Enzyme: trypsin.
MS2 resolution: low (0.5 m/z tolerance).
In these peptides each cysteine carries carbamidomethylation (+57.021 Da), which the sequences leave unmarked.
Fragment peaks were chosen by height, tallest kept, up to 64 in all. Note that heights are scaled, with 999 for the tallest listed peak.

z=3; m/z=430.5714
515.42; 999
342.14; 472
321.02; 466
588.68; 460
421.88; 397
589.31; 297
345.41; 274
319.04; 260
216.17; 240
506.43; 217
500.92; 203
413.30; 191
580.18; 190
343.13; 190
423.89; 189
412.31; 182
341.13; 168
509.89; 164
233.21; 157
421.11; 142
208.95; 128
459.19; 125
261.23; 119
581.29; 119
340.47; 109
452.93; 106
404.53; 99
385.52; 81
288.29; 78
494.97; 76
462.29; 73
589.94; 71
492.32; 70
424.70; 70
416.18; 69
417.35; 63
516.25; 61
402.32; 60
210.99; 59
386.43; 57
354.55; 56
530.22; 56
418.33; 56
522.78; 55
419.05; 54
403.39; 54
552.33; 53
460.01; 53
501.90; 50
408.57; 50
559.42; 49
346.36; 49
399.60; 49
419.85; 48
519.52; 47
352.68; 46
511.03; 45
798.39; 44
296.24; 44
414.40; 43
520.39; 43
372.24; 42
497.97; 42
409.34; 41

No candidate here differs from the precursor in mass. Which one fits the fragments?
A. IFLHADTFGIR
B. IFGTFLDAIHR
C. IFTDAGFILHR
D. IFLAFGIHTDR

Final answer: A, IFLHADTFGIR. Matched b and y ions: 12 for A, 4 for B, 4 for C and 6 for D.

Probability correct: 99%
What each peak is:
| m/z | ion |
|---|---|
| 233.21 | a2 |
| 261.23 | b2 |
| 340.47 | b6-H2O++ |
| 345.41 | y3 |
| 459.19 | y8++ |
| 492.32 | y4 |
| 506.43 | y9-H2O++ |
| 515.42 | y9++ |
| 588.68 | y10++ |
| 798.39 | b7 |